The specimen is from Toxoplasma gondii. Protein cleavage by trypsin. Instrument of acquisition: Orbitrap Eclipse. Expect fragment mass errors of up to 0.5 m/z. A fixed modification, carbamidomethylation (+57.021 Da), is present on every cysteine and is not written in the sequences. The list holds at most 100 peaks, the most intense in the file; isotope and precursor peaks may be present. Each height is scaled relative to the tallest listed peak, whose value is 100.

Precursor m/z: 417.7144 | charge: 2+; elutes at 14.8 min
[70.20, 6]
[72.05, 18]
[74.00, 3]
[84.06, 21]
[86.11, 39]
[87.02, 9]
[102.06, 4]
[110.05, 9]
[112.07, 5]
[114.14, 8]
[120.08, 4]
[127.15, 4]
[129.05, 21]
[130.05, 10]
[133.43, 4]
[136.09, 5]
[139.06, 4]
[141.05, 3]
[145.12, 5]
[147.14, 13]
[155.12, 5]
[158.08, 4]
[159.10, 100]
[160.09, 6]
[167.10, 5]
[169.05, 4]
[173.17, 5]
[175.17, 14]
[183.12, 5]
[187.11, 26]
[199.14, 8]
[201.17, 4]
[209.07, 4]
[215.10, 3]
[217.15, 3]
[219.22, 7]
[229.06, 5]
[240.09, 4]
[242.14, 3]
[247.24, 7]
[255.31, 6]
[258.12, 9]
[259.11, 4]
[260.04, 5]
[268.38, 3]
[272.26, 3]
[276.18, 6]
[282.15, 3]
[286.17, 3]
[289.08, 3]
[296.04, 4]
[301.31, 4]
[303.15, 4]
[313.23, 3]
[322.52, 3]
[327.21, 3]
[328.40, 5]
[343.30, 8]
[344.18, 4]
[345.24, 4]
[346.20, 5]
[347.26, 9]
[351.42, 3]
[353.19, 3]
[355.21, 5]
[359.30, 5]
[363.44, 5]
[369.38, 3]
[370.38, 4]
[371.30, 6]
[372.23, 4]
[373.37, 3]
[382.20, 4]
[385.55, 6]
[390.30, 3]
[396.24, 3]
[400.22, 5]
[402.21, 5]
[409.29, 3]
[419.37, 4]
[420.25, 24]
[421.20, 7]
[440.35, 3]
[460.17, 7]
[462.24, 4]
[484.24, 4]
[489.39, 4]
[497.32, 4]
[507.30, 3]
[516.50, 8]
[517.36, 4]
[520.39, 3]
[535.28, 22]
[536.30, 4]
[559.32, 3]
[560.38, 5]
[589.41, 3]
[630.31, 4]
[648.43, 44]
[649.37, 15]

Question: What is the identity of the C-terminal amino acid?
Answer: Lysine, K.

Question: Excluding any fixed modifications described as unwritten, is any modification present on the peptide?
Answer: None to report.

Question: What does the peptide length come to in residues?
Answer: Residues: 8.

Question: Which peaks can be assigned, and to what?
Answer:
- 147.14: y1+ +K
- 276.18: y2+ +E
- 420.25: y4+ +GS
- 535.28: y5+ +D
- 648.43: y6+ +L
- 187.11: b2+ +SV
- 559.32: b6+
- 129.05: y1-H2O+
- 258.12: y2-H2O+
- 402.21: y4-H2O+
- 630.31: y6-H2O+
- 159.10: a2+
- 272.26: a3+
- 72.05: immonium V
- 86.11: immonium L/I
- 421.20: y4+ iso1
- 536.30: y5+ iso1
- 649.37: y6+ iso1

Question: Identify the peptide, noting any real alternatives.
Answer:
#1 SVLDGSEK (confidence 0.99)

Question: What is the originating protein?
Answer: Eukaryotic initiation factor-3, subunit 5, putative (TGME49_228190, A0A125YGE0), residues 279 to 286.

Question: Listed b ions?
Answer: b2 and b6.